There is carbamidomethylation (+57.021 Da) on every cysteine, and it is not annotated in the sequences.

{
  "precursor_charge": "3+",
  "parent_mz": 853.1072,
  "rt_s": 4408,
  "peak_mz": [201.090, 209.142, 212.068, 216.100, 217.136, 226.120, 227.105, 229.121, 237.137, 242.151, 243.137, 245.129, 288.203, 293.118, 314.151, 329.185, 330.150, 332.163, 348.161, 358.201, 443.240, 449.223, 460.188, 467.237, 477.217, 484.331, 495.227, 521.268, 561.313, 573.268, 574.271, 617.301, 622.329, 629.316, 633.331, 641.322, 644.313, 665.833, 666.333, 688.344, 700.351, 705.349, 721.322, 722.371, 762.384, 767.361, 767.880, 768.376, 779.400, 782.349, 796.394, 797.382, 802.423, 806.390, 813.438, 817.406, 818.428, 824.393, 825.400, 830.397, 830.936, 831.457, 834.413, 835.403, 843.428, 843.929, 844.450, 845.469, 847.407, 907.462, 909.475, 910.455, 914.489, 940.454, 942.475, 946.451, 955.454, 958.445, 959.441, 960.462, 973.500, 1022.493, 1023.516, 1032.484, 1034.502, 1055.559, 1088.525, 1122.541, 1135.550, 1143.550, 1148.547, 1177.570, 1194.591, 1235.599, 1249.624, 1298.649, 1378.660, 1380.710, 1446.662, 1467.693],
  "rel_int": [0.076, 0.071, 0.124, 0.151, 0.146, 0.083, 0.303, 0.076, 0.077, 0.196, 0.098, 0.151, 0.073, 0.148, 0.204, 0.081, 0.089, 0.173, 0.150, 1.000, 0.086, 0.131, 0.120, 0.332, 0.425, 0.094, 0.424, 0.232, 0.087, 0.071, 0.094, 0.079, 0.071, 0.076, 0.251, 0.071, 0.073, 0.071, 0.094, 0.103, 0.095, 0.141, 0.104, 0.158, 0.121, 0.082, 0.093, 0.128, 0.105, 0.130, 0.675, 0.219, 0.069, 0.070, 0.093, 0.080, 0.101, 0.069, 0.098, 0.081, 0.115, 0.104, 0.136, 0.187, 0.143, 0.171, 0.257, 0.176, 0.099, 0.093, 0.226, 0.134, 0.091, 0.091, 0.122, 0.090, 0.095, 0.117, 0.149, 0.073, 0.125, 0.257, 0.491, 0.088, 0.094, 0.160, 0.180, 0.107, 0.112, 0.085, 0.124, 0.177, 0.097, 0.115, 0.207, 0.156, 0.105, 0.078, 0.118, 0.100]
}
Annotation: [(288.203, "y2"), (633.331, "y5"), (796.394, "y6"), (909.475, "y7"), (1023.516, "y8"), (1194.591, "y9"), (242.151, "b2"), (973.500, "b8"), (1088.525, "b9"), (1235.599, "b10"), (767.880, "b12^2"), (1135.550, "b18^2"), (1177.570, "y9-NH3"), (847.407, "precursor-NH3^3"), (768.376, "b12^2 iso1")]
Peptide matches:
- LQTMKEELDFQK[Carbamyl]NIYSEELR [high, 90%]
Chemical formula: C111H177N29O38S; Theoretical neutral mass: 2556.2530 Da; Matched intensity: 21%; Bond coverage: 10 of 19; Precursor neutral mass: 2556.300 Da; Residues the ladder does not order: L1-Q2, T3-L8, S16-E18, L19-R20

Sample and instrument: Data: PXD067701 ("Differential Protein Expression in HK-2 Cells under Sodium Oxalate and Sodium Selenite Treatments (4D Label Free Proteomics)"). Organism: Homo sapiens. Conditions of this sample: strain: HK-2; material: cells; treatment: sodium oxalate. The protease used was trypsin. Mass spectrometer Q Exactive, fragmentation HCD.